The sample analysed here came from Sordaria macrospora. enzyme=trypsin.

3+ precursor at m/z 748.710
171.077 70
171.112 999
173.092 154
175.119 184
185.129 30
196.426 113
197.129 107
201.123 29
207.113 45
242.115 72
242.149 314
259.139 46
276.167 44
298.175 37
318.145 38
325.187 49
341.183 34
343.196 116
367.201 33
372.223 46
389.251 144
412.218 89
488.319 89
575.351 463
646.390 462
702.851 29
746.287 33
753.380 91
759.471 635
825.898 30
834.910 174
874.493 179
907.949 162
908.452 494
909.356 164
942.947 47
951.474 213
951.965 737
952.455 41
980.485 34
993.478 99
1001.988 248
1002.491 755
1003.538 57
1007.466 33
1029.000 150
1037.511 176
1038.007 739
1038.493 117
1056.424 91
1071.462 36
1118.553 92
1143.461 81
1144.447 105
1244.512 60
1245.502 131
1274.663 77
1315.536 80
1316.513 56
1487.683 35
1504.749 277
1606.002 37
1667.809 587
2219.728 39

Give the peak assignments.
y1 at 175.119, y2 at 276.167, y3 at 389.251, y4 at 488.319, y5 at 575.351, y6 at 646.390, y7 at 759.471, y8 at 874.493, y9 at 1003.538, y10 at 1118.553, y11 at 1274.663, y13 at 1504.749, y14 at 1667.809, y15++ at 907.949, y16++ at 951.474, y17++ at 1001.988, y18++ at 1037.511, b2 at 171.112, b3 at 242.149, b4 at 343.196, y2-NH3 at 259.139, y3-NH3 at 372.223, y14-NH3++ at 825.898, y16-NH3++ at 942.947, y17-NH3++ at 993.478, y18-NH3++ at 1029.000, b4-H2O at 325.187, b5-H2O at 412.218, b9-H2O at 952.455, int. AT at 173.092, int. LA at 185.129

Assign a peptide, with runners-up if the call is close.
GLATSFYTERDEDLASVLTR - confident, 99%

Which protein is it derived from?
RNA helicase (SMACR_05246, A0A8S8ZUH8), residues 516 to 535.

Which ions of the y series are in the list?
y1, y2, y3, y4, y5, y6, y7, y8, y9, y10, y11, y13, y14, y15, y16, y17 and y18.